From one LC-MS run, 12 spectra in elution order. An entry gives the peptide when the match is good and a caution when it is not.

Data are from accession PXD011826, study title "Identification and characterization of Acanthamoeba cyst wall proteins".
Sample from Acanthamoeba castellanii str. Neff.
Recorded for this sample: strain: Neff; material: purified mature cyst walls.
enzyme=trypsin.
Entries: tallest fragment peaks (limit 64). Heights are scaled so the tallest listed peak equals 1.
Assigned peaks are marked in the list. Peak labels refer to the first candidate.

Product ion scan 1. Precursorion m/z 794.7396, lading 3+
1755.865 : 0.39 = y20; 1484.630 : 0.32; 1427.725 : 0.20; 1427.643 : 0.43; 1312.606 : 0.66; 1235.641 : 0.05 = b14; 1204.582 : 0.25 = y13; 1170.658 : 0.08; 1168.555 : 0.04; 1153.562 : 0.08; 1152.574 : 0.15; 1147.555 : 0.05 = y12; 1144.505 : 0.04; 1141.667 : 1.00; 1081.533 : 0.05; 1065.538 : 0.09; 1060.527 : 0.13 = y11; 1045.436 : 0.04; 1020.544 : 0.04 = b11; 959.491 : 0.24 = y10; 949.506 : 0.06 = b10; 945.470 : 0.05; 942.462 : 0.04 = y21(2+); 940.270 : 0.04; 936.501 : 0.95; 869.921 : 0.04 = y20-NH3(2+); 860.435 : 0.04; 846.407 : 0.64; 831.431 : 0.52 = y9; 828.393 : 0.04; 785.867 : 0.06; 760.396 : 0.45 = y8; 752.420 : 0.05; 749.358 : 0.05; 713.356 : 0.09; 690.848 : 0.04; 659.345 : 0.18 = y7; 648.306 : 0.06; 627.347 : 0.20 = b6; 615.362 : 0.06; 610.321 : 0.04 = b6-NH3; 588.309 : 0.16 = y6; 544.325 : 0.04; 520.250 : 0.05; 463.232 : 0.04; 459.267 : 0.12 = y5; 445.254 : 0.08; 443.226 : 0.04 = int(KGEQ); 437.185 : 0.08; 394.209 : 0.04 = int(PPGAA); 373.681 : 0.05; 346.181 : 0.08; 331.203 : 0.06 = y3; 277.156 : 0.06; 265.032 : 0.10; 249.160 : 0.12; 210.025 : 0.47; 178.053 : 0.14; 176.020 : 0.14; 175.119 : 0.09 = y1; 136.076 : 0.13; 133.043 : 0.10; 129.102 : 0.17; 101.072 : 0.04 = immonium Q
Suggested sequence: AIKGEQPPGAASAGSTQATAEGAGVR, 99%

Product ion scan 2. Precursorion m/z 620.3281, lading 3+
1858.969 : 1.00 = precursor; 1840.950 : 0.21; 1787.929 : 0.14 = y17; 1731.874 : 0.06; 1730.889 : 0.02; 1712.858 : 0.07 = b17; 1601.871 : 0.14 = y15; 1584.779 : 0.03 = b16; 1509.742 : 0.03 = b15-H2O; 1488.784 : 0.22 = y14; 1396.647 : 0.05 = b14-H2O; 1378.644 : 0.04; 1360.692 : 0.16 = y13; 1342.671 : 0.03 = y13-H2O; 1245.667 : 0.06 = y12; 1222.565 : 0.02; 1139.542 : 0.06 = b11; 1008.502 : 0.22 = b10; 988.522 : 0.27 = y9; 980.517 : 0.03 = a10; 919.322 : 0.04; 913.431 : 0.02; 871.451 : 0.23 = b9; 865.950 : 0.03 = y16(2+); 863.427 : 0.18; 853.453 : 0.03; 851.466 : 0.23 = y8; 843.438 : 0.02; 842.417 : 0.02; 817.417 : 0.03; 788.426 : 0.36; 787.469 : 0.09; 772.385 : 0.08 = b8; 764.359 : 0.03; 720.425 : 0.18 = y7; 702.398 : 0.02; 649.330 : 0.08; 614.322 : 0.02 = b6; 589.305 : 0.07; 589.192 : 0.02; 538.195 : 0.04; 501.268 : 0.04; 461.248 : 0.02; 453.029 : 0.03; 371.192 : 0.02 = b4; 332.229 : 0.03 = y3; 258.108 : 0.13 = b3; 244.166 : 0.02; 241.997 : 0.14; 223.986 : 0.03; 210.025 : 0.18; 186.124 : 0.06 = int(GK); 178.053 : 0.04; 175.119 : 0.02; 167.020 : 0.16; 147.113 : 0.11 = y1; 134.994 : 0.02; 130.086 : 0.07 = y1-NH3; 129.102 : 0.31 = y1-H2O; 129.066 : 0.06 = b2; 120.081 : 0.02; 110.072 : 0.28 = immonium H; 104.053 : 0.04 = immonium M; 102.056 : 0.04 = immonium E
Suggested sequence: AGELKDSAVHMTSSLGKK, 99%

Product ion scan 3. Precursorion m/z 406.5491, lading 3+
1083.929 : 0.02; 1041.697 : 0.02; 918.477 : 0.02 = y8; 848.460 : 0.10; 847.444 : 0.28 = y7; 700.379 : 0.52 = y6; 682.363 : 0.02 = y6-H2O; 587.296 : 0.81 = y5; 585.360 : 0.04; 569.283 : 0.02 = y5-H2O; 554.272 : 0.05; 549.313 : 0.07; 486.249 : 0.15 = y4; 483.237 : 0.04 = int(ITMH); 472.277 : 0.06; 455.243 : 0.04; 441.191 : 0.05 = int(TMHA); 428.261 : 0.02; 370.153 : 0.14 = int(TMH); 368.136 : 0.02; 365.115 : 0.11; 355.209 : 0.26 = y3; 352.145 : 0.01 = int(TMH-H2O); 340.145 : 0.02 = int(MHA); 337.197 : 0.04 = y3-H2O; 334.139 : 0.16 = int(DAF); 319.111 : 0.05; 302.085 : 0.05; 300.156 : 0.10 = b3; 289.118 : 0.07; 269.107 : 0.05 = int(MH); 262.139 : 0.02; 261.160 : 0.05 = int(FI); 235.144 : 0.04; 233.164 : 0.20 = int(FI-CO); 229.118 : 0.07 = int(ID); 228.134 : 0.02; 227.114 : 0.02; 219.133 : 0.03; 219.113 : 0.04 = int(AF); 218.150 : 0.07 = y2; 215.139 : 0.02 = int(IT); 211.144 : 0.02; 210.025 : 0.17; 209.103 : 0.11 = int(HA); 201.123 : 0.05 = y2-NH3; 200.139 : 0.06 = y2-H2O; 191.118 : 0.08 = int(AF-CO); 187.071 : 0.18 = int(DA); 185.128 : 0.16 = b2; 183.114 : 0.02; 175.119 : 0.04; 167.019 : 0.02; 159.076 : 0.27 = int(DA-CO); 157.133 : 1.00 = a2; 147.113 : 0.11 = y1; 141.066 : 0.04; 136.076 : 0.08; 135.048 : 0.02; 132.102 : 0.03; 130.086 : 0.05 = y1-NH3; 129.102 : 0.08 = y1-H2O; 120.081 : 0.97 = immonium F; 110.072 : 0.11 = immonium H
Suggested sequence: AIDAFITMHAK, 99%

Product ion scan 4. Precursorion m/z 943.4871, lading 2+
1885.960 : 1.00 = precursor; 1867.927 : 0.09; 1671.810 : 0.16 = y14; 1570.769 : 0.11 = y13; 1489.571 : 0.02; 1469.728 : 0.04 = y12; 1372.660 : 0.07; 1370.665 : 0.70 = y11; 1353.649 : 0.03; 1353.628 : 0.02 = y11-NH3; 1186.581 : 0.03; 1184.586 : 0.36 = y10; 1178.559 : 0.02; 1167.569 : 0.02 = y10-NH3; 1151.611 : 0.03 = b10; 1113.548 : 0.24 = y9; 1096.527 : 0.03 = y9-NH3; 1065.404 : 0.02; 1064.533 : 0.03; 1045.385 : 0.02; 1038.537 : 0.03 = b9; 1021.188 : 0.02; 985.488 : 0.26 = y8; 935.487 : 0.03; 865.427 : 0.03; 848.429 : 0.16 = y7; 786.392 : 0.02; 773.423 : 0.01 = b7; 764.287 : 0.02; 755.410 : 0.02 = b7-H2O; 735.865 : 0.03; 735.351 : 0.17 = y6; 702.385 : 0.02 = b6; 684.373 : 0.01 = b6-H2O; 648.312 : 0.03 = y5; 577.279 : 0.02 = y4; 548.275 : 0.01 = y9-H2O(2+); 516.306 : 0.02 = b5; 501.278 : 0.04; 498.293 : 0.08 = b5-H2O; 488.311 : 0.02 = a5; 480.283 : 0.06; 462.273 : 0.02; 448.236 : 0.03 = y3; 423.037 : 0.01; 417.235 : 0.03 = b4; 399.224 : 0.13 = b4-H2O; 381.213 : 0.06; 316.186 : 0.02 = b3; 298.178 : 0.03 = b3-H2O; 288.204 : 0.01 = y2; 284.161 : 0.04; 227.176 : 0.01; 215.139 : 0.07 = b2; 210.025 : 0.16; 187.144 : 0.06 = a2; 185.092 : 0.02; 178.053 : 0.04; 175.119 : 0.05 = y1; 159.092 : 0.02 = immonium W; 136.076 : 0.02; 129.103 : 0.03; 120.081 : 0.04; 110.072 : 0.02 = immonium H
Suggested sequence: TLTTVWAQHLSAEC[+57.0215]LR, 99%

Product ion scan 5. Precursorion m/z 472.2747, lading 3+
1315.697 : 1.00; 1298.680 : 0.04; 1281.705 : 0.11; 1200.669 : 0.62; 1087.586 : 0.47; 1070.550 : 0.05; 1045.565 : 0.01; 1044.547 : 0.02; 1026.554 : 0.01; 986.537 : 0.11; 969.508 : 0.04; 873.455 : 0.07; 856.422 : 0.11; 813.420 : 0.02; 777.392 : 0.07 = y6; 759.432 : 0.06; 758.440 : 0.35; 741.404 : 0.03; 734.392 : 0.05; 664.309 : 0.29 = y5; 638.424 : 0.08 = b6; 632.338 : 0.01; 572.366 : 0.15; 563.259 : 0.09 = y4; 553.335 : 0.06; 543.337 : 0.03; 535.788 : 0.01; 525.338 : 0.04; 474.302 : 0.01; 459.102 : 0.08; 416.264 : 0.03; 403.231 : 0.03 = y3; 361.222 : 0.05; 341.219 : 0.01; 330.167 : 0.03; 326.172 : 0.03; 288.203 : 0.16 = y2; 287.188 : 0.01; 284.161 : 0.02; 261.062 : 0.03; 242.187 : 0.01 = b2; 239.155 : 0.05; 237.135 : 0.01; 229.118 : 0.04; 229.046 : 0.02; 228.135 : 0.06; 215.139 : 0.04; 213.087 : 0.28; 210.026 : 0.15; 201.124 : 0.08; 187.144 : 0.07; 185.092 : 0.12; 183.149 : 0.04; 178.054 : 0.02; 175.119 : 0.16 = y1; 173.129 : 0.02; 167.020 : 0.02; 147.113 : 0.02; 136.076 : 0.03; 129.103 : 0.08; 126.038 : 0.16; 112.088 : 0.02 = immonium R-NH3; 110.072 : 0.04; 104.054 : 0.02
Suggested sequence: LKLPSVITC[+57.0215]DLR, 90%

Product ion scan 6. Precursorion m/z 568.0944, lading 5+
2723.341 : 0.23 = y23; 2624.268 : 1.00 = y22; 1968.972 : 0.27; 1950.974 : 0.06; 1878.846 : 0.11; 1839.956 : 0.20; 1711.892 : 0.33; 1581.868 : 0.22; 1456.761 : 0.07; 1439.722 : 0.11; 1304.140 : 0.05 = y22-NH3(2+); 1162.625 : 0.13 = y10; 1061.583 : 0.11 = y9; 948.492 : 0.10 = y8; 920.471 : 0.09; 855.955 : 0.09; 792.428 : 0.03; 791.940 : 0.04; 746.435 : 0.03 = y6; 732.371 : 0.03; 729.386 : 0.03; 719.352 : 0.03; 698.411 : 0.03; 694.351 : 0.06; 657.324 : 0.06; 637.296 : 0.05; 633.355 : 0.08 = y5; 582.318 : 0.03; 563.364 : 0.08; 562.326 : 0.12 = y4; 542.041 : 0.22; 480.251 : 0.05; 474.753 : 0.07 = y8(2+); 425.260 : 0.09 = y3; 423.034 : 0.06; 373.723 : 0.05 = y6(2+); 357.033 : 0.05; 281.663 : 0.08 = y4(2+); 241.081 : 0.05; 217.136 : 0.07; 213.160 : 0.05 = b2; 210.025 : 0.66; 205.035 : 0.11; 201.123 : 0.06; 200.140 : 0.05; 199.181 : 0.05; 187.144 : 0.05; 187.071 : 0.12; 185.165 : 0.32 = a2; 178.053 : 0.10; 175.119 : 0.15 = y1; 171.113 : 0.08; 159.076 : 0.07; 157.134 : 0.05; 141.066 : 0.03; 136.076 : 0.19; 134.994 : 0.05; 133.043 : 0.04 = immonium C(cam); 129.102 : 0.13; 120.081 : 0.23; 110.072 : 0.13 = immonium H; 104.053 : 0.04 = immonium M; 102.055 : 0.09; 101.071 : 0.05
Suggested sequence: LVC[+57.0215]VDRNDKLC[+57.0215]GMLTLSDLAHHIR, 90%

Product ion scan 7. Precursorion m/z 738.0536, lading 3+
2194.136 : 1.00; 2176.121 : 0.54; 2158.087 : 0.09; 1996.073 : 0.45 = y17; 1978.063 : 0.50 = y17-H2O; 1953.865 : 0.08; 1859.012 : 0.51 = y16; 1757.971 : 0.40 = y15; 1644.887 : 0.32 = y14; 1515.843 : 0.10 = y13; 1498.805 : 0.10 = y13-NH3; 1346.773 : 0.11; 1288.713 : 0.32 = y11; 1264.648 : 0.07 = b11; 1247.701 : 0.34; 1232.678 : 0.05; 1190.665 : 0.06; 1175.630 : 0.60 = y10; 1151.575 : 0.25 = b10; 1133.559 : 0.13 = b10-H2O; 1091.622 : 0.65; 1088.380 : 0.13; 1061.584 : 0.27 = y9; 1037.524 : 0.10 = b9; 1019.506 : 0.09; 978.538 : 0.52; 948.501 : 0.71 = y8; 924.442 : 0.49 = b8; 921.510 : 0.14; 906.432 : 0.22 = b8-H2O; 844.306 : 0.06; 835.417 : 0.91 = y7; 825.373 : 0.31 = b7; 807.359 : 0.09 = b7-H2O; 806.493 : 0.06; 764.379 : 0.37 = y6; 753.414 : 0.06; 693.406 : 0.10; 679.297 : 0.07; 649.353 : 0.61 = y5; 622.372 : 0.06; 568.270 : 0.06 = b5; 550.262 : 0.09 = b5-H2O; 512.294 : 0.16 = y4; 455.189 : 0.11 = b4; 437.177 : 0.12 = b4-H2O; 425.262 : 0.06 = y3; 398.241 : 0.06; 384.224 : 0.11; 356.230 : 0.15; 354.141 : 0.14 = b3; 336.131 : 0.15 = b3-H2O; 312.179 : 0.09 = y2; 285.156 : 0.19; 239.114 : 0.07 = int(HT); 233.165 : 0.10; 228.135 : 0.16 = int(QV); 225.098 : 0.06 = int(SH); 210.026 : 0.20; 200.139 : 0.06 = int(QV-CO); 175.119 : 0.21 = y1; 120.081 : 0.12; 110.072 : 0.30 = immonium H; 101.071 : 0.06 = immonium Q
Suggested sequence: ESHTLEQVINLLADHSIHR, 99%

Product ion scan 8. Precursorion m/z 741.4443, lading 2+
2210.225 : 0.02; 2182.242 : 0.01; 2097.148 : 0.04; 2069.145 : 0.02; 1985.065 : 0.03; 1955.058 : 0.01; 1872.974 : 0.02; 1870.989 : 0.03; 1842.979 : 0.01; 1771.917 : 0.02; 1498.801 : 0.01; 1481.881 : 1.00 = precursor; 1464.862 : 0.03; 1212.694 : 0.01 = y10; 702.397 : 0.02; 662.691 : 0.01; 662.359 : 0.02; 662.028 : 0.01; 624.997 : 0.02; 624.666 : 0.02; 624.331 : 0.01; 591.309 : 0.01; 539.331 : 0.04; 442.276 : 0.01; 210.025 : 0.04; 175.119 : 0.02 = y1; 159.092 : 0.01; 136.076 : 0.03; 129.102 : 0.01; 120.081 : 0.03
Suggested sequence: LRVEELLQVLNR, 60%

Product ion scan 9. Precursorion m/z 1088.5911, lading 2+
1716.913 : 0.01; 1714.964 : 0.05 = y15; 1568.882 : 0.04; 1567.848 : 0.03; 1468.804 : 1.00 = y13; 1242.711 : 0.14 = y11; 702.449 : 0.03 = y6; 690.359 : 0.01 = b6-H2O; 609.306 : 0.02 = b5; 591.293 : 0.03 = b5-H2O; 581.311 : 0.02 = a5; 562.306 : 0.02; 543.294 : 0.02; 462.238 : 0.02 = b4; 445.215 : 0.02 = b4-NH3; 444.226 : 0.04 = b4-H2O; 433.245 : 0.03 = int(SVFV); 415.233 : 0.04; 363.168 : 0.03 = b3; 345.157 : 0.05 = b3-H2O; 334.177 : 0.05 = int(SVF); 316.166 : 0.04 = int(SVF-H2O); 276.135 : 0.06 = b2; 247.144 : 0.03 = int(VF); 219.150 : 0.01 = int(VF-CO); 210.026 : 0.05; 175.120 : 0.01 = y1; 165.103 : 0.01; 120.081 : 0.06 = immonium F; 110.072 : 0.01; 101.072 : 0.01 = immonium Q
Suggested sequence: FQSVFVPEPTVQDTISILR, 90%

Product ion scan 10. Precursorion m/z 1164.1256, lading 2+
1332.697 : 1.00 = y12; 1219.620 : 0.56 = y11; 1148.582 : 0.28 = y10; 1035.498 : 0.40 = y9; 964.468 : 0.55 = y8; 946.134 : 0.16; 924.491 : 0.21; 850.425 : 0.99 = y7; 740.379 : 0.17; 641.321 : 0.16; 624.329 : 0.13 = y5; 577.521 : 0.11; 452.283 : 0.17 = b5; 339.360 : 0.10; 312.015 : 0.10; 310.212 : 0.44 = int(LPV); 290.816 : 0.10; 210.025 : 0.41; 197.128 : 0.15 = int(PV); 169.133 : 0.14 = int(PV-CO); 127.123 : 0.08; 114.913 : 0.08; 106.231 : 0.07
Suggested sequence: AALPVLSDEVLALANPESYNLK, 90%

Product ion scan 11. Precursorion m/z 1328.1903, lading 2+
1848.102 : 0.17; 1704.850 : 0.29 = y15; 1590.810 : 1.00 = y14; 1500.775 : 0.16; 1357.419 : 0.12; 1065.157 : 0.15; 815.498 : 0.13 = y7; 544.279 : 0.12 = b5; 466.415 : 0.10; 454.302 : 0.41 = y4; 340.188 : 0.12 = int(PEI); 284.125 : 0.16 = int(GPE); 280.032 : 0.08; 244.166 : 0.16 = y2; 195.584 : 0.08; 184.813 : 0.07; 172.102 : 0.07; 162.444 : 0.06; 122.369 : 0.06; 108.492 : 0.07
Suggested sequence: FLGPEIFFNPEIFSSDFLTPLPK, 90%

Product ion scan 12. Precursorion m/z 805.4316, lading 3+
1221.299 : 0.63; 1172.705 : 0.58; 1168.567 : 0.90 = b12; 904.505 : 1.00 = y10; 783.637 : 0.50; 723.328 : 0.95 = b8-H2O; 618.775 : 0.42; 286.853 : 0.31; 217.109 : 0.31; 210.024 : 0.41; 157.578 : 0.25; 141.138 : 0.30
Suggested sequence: [-17.0265]-QAVDTATAIKDAVGSVASTVASALGK, 60%